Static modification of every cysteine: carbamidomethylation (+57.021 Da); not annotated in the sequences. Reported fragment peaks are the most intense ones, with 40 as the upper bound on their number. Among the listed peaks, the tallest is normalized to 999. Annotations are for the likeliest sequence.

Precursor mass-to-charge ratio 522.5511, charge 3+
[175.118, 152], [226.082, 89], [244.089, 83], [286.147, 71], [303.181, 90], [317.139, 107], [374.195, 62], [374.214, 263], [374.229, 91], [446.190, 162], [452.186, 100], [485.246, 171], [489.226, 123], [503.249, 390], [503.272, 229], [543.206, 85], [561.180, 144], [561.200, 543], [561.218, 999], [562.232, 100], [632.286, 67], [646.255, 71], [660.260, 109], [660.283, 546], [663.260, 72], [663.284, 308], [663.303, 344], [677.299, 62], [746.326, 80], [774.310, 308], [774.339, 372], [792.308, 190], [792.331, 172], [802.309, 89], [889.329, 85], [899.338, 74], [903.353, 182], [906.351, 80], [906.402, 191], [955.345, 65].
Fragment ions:
m/z 660.283: b5
m/z 561.200: b4
m/z 503.249: y4
m/z 774.310: b6
m/z 663.284: y5
m/z 374.214: y3
m/z 903.353: b7
m/z 792.331: y6
m/z 485.246: y4-18
m/z 446.190: b3
m/z 175.118: y1
m/z 317.139: b2
m/z 452.186: b7^2+
m/z 303.181: y2
m/z 543.206: b4-18
m/z 746.326: a6
m/z 286.147: y2-17
m/z 646.255: y5-17
m/z 632.286: a5
Sequences that fit:
* RCEDVNECEAQR (confidence 99%)
PTMs: only the fixed ones
Molecular formula: C58H96N22O25S2
Bonds covered: 10 of 11
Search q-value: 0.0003
Source protein: Fibulin-2 (FBLN2, P98095)
Observed mass: 1564.631 Da
Stretches of unproven order: R1-C2

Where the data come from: Material from Homo sapiens was analysed. Digestion enzyme: trypsin. Measurements were performed with TripleTOF 5600 as the instrument.